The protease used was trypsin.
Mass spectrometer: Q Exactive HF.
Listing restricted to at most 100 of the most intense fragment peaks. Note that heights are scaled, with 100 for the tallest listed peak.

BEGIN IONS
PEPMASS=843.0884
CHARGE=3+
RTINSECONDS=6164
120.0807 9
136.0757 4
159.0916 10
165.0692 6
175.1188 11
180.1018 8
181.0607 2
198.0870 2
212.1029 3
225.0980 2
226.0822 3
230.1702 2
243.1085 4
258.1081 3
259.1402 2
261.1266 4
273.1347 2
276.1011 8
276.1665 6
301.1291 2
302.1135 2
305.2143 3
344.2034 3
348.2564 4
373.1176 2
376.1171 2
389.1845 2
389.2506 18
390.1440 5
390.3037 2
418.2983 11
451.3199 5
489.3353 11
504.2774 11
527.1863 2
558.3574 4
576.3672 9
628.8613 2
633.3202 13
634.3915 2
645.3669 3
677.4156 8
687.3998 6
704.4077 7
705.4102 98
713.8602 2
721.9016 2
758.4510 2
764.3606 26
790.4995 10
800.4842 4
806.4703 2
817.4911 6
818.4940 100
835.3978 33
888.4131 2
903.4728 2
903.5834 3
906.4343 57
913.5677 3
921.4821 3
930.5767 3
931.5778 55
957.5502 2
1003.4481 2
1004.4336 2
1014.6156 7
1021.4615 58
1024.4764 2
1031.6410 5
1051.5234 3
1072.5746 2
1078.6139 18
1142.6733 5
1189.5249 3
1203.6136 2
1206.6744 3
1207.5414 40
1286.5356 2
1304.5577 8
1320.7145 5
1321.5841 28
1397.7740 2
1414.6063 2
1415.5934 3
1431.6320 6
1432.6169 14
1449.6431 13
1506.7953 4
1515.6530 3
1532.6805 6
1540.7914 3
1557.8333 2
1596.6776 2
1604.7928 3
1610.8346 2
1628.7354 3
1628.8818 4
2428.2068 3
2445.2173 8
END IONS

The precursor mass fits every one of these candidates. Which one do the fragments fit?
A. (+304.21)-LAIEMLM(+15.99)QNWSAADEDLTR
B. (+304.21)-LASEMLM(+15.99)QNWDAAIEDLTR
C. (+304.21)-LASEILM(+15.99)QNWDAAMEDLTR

C, which is (+304.21)-LASEILM(+15.99)QNWDAAMEDLTR. The number of matched b and y ions is 7 for A, 9 for B and 23 for C.

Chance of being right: 99%
Marked peaks: [(175.1188, "y1"), (276.1665, "y2"), (389.2506, "y3"), (504.2774, "y4"), (633.3202, "y5"), (764.3606, "y6"), (835.3978, "y7"), (906.4343, "y8"), (1021.4615, "y9"), (1207.5414, "y10"), (1321.5841, "y11"), (1449.6431, "y12"), (1596.6776, "y13"), (418.2983, "b1"), (489.3353, "b2"), (576.3672, "b3"), (705.4102, "b4"), (818.4940, "b5"), (931.5778, "b6"), (1078.6139, "b7"), (1206.6744, "b8"), (1320.7145, "b9"), (1506.7953, "b10"), (259.1402, "y2-NH3"), (1003.4481, "y9-H2O"), (1004.4336, "y9-NH3"), (1189.5249, "y10-H2O"), (1304.5577, "y11-NH3"), (1431.6320, "y12-H2O"), (1432.6169, "y12-NH3"), (1532.6805, "y13-CH4SO"), (558.3574, "b3-H2O"), (687.3998, "b4-H2O"), (800.4842, "b5-H2O"), (913.5677, "b6-H2O"), (1014.6156, "b7-CH4SO"), (1142.6733, "b8-CH4SO"), (1604.7928, "b11-NH3"), (390.3037, "a1"), (677.4156, "a4"), (790.4995, "a5"), (903.5834, "a6"), (243.1085, "int. QN"), (258.1081, "int. DAA"), (261.1266, "int. LM(+15.99)"), (273.1347, "int. NW-CO"), (276.1011, "int. M(+15.99)Q"), (301.1291, "int. NW"), (302.1135, "int. WD"), (376.1171, "int. MED"), (389.1845, "int. LM(+15.99)Q"), (390.1440, "int. M(+15.99)QN"), (159.0916, "imm W"), (305.2143, "cleaved tag")]